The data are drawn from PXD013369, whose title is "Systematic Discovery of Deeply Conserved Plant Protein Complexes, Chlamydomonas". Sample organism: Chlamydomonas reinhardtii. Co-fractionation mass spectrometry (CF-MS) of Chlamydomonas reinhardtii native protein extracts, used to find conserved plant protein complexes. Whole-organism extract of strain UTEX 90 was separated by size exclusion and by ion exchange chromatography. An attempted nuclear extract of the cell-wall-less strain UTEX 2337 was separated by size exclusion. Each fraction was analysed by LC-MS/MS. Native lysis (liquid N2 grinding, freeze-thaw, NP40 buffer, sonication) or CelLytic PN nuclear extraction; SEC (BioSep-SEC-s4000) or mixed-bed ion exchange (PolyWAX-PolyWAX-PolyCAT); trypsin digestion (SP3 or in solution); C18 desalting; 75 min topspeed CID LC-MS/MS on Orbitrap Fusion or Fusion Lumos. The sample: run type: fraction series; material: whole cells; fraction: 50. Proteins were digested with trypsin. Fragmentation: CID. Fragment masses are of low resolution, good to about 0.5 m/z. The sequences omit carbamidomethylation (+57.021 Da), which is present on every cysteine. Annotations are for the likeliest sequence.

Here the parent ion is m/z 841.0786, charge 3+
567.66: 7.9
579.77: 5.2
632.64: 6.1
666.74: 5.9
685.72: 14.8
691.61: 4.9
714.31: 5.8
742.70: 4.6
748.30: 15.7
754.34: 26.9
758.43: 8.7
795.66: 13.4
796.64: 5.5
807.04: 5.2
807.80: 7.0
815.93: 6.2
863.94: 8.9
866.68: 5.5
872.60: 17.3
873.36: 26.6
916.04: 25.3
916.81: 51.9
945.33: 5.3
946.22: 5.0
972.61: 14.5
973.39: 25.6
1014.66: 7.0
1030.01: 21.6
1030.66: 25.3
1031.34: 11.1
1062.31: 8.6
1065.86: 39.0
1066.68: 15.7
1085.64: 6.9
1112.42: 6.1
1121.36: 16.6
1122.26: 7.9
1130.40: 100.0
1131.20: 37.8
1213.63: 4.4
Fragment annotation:
y5 567.66
y10^2+ 579.77
y6 666.74
b6 691.61
y7 795.66
y7 M+1 796.64
y8 866.68
y16^2+ 872.60
y17^2+ 916.04
y18^2+ 972.61
y9 or y19^2+ 1030.01
y20^2+ 1065.86
y21-18^2+ 1121.36
y21^2+ 1130.40
Candidate sequences:
1. YVEADLSGGDLEDKYAEVHAAIR, secure, 99%
Mods: none | Molecular formula: C110H169N29O39 | Calculated monoisotopic mass: 2520.2132 Da | Mass error: +0.3 ppm | Explained intensity: 44% | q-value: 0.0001 | Taxon: Chlamydomonas reinhardtii